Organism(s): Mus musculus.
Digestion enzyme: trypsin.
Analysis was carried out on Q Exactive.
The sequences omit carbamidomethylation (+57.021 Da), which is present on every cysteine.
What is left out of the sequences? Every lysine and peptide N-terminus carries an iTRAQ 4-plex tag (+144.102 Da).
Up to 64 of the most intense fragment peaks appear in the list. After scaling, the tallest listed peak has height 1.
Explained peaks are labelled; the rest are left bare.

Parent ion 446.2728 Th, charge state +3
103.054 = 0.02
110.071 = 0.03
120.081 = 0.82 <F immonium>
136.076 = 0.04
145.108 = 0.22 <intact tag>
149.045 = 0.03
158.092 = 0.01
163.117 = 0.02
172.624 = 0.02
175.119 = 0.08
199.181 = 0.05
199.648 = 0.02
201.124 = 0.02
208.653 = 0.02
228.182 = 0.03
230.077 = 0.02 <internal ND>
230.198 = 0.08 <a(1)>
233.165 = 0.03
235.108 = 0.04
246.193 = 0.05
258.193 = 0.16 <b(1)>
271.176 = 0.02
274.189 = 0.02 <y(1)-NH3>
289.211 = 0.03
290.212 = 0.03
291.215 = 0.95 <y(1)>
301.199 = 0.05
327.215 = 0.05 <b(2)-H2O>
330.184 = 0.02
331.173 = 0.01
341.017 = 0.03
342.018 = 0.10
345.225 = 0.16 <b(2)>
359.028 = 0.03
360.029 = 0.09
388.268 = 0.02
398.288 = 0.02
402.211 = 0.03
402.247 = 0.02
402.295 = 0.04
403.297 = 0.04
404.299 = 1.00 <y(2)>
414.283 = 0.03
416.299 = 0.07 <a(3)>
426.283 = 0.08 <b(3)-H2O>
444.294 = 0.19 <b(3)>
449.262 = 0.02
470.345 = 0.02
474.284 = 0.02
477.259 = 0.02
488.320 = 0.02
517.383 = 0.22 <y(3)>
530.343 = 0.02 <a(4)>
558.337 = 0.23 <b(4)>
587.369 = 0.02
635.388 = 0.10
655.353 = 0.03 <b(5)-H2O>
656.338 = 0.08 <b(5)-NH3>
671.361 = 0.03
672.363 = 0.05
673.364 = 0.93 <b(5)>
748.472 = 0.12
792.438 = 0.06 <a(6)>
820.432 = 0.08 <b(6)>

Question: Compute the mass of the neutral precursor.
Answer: That works out to 1335.797 Da: (m/z − 1.00728) × 3.

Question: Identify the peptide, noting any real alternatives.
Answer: {"ISVNDFIIK": "99%"}

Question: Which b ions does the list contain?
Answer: b1, b2, b3, b4, b5 and b6.

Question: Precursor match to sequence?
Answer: m/z (calc) = 446.2741; error = -3.0 ppm.